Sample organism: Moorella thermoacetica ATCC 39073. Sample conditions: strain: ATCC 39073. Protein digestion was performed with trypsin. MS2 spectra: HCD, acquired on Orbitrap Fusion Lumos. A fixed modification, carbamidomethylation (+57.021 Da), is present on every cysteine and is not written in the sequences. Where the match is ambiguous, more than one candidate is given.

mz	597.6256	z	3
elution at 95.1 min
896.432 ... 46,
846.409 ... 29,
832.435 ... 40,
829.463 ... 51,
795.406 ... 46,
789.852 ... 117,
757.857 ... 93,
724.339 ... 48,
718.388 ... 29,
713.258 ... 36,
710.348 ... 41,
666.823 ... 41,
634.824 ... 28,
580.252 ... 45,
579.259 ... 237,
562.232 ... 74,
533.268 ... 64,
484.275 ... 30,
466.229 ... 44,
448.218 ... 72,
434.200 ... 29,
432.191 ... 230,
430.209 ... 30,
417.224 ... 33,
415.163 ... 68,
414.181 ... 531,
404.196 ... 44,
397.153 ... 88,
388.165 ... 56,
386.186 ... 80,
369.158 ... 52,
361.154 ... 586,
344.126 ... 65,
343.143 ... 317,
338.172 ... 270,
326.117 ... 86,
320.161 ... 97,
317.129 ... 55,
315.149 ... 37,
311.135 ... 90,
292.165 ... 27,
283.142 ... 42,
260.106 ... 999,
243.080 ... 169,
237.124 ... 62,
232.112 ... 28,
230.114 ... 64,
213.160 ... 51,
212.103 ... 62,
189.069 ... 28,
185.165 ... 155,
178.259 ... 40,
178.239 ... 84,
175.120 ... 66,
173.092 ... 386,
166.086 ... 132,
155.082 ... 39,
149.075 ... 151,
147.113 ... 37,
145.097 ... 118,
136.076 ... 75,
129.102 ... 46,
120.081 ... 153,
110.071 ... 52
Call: VIMDGLEHWLTSM[+15.9949]SR [90%]
Chemical formula: C77H123N21O24S2
Calculated monoisotopic mass: 1789.8491 Da
Precursor mass error: +3.3 ppm
Matched intensity: 17%
Precursor neutral mass: 1789.855 Da
Annotated peaks:
  175.120 y1
  710.348 y6
  896.432 y7
  666.823 y11(2+)
  724.339 y12(2+)
  789.852 y13(2+)
  846.409 y14(2+)
  213.160 b2
  448.218 b8(2+)
  533.268 y5-CH4SO
  579.259 y5-H2O
  832.435 y7-CH4SO
  634.824 y11-CH4SO(2+)
  757.857 y13-CH4SO(2+)
  185.165 a2
  110.071 imm H